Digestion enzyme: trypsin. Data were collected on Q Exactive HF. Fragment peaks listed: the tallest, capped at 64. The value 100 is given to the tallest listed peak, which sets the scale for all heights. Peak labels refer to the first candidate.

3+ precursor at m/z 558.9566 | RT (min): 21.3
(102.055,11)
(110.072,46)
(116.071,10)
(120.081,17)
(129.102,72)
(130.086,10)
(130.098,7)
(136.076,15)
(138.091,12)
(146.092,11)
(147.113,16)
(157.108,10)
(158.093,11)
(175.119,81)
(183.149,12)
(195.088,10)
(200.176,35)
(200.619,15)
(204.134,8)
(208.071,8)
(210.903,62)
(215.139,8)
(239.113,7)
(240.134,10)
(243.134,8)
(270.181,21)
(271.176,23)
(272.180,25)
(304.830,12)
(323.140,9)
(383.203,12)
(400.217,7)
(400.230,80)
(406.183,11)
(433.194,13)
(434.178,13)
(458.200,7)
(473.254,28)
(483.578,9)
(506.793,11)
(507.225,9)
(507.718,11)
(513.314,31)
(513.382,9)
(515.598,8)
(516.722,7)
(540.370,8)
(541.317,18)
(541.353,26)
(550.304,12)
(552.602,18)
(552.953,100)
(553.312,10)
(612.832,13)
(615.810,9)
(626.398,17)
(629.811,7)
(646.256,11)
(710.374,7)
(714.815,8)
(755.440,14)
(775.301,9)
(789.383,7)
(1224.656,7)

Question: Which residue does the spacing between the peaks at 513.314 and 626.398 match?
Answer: Spacing 113.084 -> leucine or isoleucine (L/I), residue mass 113.084.

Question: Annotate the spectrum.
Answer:
- 102.06: Imm-E
- 110.07: Imm-H
- 157.11: y1-H2O+
- 158.09: y1-NH3+
- 175.12: y1+
- 195.09: int GH
- 200.62: y4++
- 215.14: int EI-CO
- 239.11: b2-H2O+
- 243.13: int EI
- 323.14: b6-H2O++
- 383.20: y4-NH3+
- 400.23: y4+
- 433.19: b4-H2O+
- 434.18: b4-NH3+
- 506.79: y9++
- 513.31: y5+
- 516.72: b9-NH3++
- 552.95: precursor-H2O+++
- 612.83: y11++
- 626.40: y6+
- 629.81: b11-NH3++
- 646.26: b6-NH3+
- 755.44: y7+
- 775.30: b7-NH3+
- 1224.66: y11+

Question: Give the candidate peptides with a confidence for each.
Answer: QQGHPDEKEILPGAR [0.99]

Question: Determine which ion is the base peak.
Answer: The annotation at m/z 552.953 is precursor-H2O+++, which stands for the whole peptide after loss of water.

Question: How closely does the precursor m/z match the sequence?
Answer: A theoretical m/z of 558.9568 puts the error at -0.3 ppm.

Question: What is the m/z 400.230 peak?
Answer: m/z 400.230 is labelled y4+, which refers to the last 4 residues (PGAR), charge 1+.